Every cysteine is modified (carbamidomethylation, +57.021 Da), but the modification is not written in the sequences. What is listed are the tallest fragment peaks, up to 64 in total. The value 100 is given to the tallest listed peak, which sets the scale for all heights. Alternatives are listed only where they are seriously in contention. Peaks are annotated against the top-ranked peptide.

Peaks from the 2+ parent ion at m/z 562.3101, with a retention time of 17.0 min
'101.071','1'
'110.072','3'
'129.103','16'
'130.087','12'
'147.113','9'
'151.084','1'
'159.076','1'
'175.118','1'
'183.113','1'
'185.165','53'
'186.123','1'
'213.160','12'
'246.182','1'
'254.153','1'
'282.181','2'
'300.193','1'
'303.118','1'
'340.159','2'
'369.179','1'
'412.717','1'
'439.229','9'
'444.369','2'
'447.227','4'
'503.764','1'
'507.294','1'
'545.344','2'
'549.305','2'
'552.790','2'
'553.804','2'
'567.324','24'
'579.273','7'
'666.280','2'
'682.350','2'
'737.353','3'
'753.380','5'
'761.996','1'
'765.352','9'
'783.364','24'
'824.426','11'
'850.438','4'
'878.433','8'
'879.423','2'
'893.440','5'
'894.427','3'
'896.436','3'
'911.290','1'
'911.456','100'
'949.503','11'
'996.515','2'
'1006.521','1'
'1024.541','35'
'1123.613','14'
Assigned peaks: 147.113 -> y1 +K, 246.182 -> y2 +V, 545.344 -> y5 +KGN, 682.350 -> y6 +D[Cation:Na], 753.380 -> y7 +A, 824.426 -> y8 +A, 412.717 -> y8++, 911.456 -> y9 +S, 1024.541 -> y10 +L, 213.160 -> b2 +VL, 300.193 -> b3 +S, 579.273 -> b6 +AAD[Cation:Na], 878.433 -> b9 +KGN, 129.103 -> y1-H2O, 130.087 -> y1-NH3, 893.440 -> y9-H2O, 894.427 -> y9-NH3, 447.227 -> y9-H2O++, 1006.521 -> y10-H2O, 503.764 -> y10-H2O++, 282.181 -> b3-H2O, 185.165 -> a2, 850.438 -> a9, 1123.613 -> precursor, 159.076 -> internal SA, 186.123 -> internal KG
ID: VLSAADKGNVK, carrying a sodium ion in place of a proton (+21.982 Da) at an undetermined site
Match probability: 90%
Source protein: Hemoglobin subunit alpha (HBA, P01966); Location: 2-12

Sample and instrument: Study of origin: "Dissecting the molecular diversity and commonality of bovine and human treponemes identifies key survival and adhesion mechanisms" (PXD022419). The sample: material: cell pellet. Cleavage enzyme: trypsin. Mass spectrometer: Q Exactive.